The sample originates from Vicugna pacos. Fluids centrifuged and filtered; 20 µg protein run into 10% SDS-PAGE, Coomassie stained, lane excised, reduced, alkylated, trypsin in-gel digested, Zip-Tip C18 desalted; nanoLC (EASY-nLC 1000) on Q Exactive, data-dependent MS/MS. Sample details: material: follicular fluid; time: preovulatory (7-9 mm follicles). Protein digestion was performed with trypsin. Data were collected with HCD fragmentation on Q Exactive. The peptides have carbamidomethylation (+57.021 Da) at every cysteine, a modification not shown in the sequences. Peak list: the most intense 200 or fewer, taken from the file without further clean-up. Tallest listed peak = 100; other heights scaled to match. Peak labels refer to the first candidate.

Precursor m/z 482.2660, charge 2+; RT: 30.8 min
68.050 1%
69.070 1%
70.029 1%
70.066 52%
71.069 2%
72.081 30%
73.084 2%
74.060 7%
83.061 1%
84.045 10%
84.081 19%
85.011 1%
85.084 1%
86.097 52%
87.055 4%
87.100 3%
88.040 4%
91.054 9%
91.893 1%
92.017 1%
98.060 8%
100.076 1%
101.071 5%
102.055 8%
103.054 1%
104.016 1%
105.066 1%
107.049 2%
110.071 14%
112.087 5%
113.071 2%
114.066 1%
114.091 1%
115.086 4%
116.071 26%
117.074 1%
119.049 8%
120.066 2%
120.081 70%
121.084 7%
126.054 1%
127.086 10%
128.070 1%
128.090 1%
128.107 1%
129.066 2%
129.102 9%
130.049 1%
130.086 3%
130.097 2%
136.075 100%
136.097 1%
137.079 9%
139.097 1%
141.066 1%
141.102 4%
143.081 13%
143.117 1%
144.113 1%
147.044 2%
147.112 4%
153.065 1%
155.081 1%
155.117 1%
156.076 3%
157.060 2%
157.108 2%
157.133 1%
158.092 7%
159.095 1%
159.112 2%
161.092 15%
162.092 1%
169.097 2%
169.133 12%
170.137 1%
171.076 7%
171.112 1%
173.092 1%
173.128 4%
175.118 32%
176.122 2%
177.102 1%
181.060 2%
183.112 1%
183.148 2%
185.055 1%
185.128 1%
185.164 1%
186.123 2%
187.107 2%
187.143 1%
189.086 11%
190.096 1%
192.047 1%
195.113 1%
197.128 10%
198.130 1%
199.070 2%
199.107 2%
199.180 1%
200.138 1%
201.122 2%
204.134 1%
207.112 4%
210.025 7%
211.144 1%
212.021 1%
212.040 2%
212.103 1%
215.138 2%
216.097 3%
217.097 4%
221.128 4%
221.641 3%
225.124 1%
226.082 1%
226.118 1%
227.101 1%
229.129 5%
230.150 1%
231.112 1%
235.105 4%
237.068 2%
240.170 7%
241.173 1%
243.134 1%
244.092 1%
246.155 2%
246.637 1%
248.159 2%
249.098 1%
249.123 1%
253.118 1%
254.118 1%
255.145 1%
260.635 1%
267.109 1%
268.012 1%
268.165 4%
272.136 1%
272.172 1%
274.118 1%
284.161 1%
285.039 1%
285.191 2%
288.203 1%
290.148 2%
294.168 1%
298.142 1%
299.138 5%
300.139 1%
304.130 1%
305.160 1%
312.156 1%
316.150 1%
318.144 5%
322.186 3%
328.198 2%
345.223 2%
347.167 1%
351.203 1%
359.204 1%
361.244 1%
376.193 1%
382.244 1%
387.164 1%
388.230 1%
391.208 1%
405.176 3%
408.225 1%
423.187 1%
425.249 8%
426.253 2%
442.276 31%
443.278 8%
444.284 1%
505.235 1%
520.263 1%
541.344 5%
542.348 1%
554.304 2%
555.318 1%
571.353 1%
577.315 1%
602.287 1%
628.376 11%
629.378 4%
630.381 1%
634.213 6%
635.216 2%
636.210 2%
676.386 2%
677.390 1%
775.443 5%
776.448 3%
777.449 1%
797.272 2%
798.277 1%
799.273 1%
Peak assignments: 175.118 y1 +R; 246.155 y2 +A; 345.223 y3 +V; 442.276 y4 +P; 221.641 y4++; 541.344 y5 +V; 628.376 y6 +S; 775.443 y7 +F; 189.086 b2 +ST; 423.187 b4 +FS; 157.108 y1-H2O; 158.092 y1-NH3; 229.129 y2-NH3; 328.198 y3-NH3; 425.249 y4-NH3; 171.076 b2-H2O; 318.144 b3-H2O; 405.176 b4-H2O; 161.092 a2; 268.165 internal-PVA; 284.161 internal-SVP; 70.066 imm P; 72.081 imm V; 74.060 imm T; 112.087 imm R-NH3; 120.081 imm F; 71.069 imm P M+1; 73.084 imm V M+1; 121.084 imm F M+1; 159.095 y1-NH3 M+1; 176.122 y1 M+1; 426.253 y4-NH3 M+1; 443.278 y4 M+1; 444.284 y4 M+2; 542.348 y5 M+1; 629.378 y6 M+1; 630.381 y6 M+2; 776.448 y7 M+1; 777.449 y7 M+2
Possible sequences:
#1 STFSVPVAR (prob. 99%)
Modifications: none
Formula: C43H70N12O13
Theoretical neutral mass: 962.5185 Da
Explained intensity: 40%
From protein: Ceruloplasmin (CP, A0A6J0AHM4)
Residues: 787-795
Organism: Vicugna pacos
Observed mass: 962.517 Da
Specificity: one end was not made by the enzyme
Stretches of unproven order: S1-T2